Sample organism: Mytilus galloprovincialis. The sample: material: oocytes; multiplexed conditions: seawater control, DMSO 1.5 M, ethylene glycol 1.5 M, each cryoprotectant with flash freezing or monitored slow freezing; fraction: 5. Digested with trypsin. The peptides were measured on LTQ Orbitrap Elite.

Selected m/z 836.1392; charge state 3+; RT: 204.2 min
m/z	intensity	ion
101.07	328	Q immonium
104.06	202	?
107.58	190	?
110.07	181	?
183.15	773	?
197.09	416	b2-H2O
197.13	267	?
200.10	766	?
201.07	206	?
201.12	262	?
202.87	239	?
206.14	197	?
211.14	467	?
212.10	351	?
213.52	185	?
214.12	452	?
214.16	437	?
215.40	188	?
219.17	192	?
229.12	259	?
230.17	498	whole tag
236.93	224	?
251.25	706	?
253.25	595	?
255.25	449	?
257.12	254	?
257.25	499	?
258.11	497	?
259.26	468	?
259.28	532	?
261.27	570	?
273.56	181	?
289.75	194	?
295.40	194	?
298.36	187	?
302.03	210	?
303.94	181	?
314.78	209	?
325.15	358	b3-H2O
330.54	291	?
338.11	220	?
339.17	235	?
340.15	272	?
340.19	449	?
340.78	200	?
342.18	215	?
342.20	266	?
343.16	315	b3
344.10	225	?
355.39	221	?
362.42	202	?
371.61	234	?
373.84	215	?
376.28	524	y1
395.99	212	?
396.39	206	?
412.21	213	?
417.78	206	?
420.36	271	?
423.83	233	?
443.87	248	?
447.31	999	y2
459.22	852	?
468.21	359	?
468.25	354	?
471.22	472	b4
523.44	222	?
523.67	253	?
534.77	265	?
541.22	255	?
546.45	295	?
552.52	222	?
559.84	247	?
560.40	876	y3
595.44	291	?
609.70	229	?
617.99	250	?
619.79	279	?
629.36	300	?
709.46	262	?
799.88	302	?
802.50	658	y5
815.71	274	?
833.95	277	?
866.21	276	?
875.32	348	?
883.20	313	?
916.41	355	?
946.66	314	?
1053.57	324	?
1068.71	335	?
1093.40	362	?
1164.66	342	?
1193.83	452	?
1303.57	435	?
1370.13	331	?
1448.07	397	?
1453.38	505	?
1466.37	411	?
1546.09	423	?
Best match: [+42.0106]-ATQQIDIAQLPIEQLNQLAK[+229.1629]
Confidence in the match: very likely
PTMs: acetylation on the N-terminus and a TMT 6/10/11-plex tag on K20; Precursor error: -1.9 ppm; Share of listed intensity explained: 16%; Bond coverage: 6 of 19; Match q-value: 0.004; Precursor neutral mass: 2505.396 Da; Residues whose order the peaks leave open: A1-Q3, I5-L15, N16-Q17